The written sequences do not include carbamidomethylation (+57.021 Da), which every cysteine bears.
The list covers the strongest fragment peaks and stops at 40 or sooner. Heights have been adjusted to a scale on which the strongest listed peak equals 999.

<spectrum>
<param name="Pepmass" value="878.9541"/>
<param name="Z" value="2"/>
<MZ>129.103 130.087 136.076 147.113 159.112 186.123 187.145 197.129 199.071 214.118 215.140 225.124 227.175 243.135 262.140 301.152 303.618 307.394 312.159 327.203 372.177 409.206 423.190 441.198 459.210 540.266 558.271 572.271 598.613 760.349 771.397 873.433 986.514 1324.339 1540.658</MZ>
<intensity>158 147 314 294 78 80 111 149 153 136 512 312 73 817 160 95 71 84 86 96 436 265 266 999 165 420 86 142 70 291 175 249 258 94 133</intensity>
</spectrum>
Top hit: [Formyl]-TIESVNVIISTYFDK, 0.90
Modified residues: formylation on the N-terminus
Formula: C80H125N17O27
Calculated mass: 1755.8931 Da
Precursor error: +0.3 ppm
Intensity explained: 84%
Bonds covered: 11 of 14
Protein match: Elongation factor 2 (SMACR_00852, A0A8S9A7J5)
Protein positions: 183-197
Taxon: Sordaria macrospora
Observed mass: 1755.894 Da
Residues the ladder does not order: T1-I2, N6-V7, S10-T11
What each peak is: 129.10 is y1-H2O, 130.09 is y1-NH3, 136.08 is immonium Y, 147.11 is y1, 186.12 is int(VN-CO), 214.12 is int(VN), 215.14 is a2, 225.12 is b2-H2O, 227.18 is int(II), 243.14 is b2, 262.14 is y2, 301.15 is int(SVN), 327.20 is int(NVI), 372.18 is b3, 409.21 is y3, 441.20 is b4-H2O, 459.21 is b4, 540.27 is b5-H2O, 558.27 is b5, 572.27 is y4, 760.35 is y6, 771.40 is b7, 873.43 is y7, 986.51 is y8

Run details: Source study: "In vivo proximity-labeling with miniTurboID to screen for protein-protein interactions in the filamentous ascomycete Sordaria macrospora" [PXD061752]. The sample under study is from Sordaria macrospora. Mycelium grown 3 days in BMM, biotin pulse; lysis, Strep-Tactin affinity capture of biotinylated proteins, SDS-PAGE, in-gel trypsin digestion, C18 StageTips; nanoLC C18 on Q Exactive HF, data-dependent top10 HCD; MaxQuant LFQ. Conditions of this sample: material: mycelium, biotin affinity-enriched proteins; medium: Biomalt maize medium. Proteolysis: trypsin. Acquisition was done on Q Exactive HF. Multiply charged fragments may be listed at their singly charged m/z, since the data were charge-deconvoluted.